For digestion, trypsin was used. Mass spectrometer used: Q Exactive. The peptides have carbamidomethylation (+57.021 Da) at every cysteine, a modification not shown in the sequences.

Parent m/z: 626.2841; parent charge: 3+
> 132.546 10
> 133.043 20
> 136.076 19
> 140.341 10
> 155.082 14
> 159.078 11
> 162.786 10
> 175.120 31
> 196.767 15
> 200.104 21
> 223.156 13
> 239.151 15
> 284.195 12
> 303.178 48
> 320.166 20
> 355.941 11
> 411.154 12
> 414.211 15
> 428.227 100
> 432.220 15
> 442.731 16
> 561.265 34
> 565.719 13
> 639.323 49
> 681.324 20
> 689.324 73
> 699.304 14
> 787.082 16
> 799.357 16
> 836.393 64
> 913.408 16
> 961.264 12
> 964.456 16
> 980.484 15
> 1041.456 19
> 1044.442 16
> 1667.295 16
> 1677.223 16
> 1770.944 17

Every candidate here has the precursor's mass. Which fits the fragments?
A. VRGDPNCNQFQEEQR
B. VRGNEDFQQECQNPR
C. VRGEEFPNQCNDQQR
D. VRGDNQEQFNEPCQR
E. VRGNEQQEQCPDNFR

A - VRGDPNCNQFQEEQR. Counting the matched b and y ions gives 12 for A, 1 for B, 2 for C, 4 for D and 1 for E.

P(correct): 99%
Peak labels: 133.043 -> Imm-C(cam), 175.120 -> y1, 239.151 -> b2-NH3, 303.178 -> y2, 320.166 -> b6++, 414.211 -> y3-H2O, 428.227 -> b4, 432.220 -> y3, 561.265 -> y4, 639.323 -> b6, 689.324 -> y5, 799.357 -> b7, 836.393 -> y6, 964.456 -> y7, 1041.456 -> b9